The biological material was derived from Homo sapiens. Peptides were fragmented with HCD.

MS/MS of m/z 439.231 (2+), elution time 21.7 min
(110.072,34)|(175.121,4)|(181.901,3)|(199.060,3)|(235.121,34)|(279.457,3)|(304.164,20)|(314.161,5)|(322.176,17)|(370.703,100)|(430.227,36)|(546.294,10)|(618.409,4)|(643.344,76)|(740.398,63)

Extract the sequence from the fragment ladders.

Neutral mass 876.447 Da (precursor m/z 439.231, 2+).

y series, reading in from the C-terminus, initial value water plus a proton (19.018):
y1 175.121: +156.103 = R
y2 304.164: +129.043 = E
y4 546.294: +242.130 = a gap that may be E + L/I, or K + N (this step gives no order)
y5 643.344: +97.050 = P
y6 740.398: +97.054 = P
Between the last y ion and the whole peptide (MH+): 137.06 = H

From these steps alone: HPP<gap 242.130>ER.

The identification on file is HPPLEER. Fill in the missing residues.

242.130 Da is LE, whose residues add up to 242.127.
Its calculated mass is 876.445 Da, and the precursor gives 876.447.

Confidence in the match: very strong
Peak identities: [(110.072, "immonium H"), (175.121, "y1"), (235.121, "b2"), (304.164, "y2"), (314.161, "b3-H2O"), (322.176, "y5^2+"), (370.703, "y6^2+"), (430.227, "precursor-H2O^2+"), (546.294, "y4"), (643.344, "y5"), (740.398, "y6")]